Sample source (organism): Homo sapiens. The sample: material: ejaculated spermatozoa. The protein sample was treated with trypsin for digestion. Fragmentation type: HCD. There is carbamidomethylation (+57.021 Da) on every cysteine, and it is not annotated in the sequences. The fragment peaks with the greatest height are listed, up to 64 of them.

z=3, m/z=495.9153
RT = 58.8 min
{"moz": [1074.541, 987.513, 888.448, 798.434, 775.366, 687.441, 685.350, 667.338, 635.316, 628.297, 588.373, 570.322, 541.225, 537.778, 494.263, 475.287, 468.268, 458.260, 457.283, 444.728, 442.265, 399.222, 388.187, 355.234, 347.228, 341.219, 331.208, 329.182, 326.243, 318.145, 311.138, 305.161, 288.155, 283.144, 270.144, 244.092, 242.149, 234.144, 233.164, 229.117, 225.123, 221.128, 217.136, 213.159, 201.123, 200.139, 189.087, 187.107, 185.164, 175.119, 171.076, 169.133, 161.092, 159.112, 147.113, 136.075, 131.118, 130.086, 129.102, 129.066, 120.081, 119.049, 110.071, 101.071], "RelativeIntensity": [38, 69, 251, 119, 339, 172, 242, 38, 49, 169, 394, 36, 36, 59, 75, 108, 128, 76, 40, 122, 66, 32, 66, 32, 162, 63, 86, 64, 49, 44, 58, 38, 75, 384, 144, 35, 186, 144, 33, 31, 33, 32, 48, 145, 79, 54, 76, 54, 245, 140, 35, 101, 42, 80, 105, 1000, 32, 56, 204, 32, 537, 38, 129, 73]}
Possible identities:
- YFTSVLFCHGVR (0.99)
Chemical formula: C69H100N18O17S
Monoisotopic mass: 1484.7235 Da
Share of listed intensity explained: 59%
Cleavages seen: 9 of 11
From protein: Cilia- and flagella-associated protein 119 (CFAP119, A1A4V9)
Position in protein: 169-180
Species: Homo sapiens
Precursor neutral mass: 1484.724 Da
Ions assigned:
- imm H, 110.071
- imm F, 120.081
- imm Y, 136.075
- int. SV-28, 159.112
- int. TS-28, 161.092
- int. TS-18, 171.076
- y1, 175.119
- int. VL-28, 185.164
- int. SV, 187.107
- int. TS, 189.087
- int. VL, 213.159
- int. TSV-18, 270.144
- a2, 283.144
- int. TSV, 288.155
- b2, 311.138
- y3, 331.208
- y6^2, 388.187
- y7^2, 444.728
- y4, 468.268
- y8^2, 494.263
- y9^2, 537.778
- y5, 628.297
- y6, 775.366
- y7, 888.448
- y8, 987.513
- y9, 1074.541